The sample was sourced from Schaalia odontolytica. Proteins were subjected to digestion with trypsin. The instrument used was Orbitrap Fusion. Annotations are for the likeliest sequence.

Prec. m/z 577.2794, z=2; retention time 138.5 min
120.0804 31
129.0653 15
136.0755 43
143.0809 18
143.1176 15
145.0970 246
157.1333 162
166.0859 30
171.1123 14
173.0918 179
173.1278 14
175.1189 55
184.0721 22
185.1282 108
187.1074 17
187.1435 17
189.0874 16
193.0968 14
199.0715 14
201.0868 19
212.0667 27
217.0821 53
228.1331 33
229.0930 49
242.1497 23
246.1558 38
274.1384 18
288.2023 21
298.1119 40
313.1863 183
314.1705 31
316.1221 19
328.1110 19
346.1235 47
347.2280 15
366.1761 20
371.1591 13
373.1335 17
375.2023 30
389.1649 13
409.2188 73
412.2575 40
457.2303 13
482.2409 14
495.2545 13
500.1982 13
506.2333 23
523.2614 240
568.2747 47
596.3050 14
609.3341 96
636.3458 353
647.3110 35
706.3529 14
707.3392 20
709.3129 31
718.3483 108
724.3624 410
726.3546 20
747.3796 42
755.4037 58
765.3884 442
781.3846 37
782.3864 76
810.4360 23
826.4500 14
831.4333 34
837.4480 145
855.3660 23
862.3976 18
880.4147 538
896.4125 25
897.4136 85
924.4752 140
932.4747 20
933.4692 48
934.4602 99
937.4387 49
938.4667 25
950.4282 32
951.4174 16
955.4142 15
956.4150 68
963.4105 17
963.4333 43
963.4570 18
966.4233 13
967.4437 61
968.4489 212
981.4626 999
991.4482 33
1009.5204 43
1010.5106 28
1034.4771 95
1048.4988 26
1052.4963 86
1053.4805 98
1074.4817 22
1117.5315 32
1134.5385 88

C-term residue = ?
It is arginine (R).

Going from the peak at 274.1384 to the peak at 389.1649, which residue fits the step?
The observed gap, 115.0265, agrees with the residue mass of aspartate (D), 115.0269.

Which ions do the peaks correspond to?
175.1189  y1 +R
246.1558  y2 +A
409.2188  y3 +Y
523.2614  y4 +N
636.3458  y5 +L
765.3884  y6 +E
880.4147  y7 +D
981.4626  y8 +T
1052.4963  y9 +A
173.0918  b2 +TA
274.1384  b3 +T
389.1649  b4 +D
506.2333  y4-NH3
747.3796  y6-H2O
862.3976  y7-H2O
963.4570  y8-H2O
371.1591  b4-H2O
500.1982  b5-H2O
145.0970  a2
568.2747  precursor-H2O²⁺
189.0874  internal TD-CO
199.0715  internal TD-H2O
217.0821  internal TD
228.1331  internal LN
328.1110  internal TDE-H2O
346.1235  internal TDE
136.0755  immonium Y

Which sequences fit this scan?
TATDELNYAR
Confidence: 99%

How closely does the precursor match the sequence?
A theoretical m/z of 577.2778 puts the error at +2.7 ppm.